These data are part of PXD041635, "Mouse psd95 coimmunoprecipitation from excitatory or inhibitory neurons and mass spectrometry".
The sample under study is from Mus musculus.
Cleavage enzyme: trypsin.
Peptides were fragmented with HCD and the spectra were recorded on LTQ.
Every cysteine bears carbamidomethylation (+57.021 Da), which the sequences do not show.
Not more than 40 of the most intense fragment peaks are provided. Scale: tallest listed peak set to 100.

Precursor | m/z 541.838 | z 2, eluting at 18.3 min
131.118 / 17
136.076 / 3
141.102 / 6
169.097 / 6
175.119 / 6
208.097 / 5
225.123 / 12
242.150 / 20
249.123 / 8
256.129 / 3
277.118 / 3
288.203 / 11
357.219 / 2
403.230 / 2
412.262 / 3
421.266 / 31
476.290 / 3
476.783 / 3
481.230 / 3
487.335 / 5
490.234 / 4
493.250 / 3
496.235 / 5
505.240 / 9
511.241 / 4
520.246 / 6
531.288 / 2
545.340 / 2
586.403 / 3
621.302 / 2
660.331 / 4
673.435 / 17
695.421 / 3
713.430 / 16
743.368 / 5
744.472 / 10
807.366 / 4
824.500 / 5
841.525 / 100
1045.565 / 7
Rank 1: LQPASVALRK 99%
Modifications: none | Chemical formula: C48H87N15O13 | Theoretical neutral mass: 1081.6608 Da | Backbone bonds with an ion: 5 of 9 | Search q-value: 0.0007 | Order not shown by the fragments: L1-Q2, A7-K10
Marked peaks:
487.335 y4
586.403 y5 +V
673.435 y6 +S
744.472 y7 +A
841.525 y8 +P
421.266 y8++
242.150 b2 +LQ
824.500 y8-NH3
412.262 y8-H2O++
476.290 y9-H2O++
476.783 y9-NH3++
225.123 b2-NH3
141.102 int. PA-CO
169.097 int. PA
256.129 int. PAS